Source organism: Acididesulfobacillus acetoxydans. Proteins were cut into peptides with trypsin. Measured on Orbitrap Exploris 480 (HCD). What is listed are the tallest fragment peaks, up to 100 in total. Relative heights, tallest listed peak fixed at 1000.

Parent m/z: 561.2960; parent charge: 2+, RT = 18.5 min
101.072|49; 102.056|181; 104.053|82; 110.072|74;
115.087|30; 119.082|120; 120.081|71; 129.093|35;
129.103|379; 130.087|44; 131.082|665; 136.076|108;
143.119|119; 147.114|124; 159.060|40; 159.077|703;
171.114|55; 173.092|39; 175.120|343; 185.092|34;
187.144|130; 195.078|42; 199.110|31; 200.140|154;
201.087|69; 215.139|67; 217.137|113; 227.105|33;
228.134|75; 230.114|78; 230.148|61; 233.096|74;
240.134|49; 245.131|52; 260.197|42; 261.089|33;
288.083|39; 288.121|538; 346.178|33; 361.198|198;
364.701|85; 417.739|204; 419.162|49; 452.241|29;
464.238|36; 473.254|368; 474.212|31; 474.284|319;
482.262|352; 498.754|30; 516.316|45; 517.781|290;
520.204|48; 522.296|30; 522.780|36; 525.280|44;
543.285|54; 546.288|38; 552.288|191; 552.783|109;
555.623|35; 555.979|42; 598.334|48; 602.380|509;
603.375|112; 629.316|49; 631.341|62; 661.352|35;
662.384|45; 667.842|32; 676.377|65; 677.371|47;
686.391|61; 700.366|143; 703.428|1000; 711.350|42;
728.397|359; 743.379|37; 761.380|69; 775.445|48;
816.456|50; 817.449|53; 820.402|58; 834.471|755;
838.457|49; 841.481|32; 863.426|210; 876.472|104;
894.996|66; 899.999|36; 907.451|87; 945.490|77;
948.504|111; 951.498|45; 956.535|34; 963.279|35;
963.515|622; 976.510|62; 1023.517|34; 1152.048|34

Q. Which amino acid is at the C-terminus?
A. Arginine (R)

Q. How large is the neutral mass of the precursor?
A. Computed: 1120.577 Da. Method: (m/z − 1.00728) × 2.

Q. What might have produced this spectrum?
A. SAEMTKLWR
Certainty: 0.99
Runners-up: n/a

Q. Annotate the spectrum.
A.
m/z 175.120: y_1
m/z 361.198: y_2
m/z 474.284: y_3
m/z 602.380: y_4
m/z 703.428: y_5
m/z 834.471: y_6
m/z 417.739: y_6++
m/z 963.515: y_7
m/z 482.262: y_7++
m/z 517.781: y_8++
m/z 159.077: b_2
m/z 288.121: b_3
m/z 419.162: b_4
m/z 520.204: b_5
m/z 816.456: y_6-H2O
m/z 817.449: y_6-NH3
m/z 473.254: y_7-H2O++
m/z 743.379: b_7-H2O
m/z 131.082: a_2
m/z 552.288: parent-H2O++
m/z 552.783: parent-NH3++
m/z 173.092: internal AE-CO
m/z 201.087: internal AE
m/z 233.096: internal MT
m/z 102.056: E immonium
m/z 104.053: M immonium
Probable co-eluting peptide: TQNIINTHKPEKLPDEVLR (4+, m/z 562.06): b_2 230.114, y_4 516.316, y_5 631.341, y_6 728.397, y_7 841.481